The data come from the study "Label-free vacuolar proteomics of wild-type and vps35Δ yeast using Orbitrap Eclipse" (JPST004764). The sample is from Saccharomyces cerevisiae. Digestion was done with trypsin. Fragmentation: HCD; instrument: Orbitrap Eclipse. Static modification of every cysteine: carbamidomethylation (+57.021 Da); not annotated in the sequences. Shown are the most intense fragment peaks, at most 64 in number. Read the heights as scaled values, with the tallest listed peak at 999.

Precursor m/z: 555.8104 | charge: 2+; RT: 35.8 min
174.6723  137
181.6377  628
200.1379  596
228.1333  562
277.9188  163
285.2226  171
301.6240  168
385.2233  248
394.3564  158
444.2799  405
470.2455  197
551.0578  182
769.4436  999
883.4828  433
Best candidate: NLNPDLPSLK
Confidence in the match: fairly high
Competing matches: none
Mods: none
Calculated mass: 1109.6081 Da
Error: -1.6 ppm
Bond coverage: 3 of 9
Taxon: Saccharomyces cerevisiae
Annotation: 200.14: a2, 228.13: b2, 385.22: y7^2+, 444.28: y4, 769.44: y7, 883.48: y8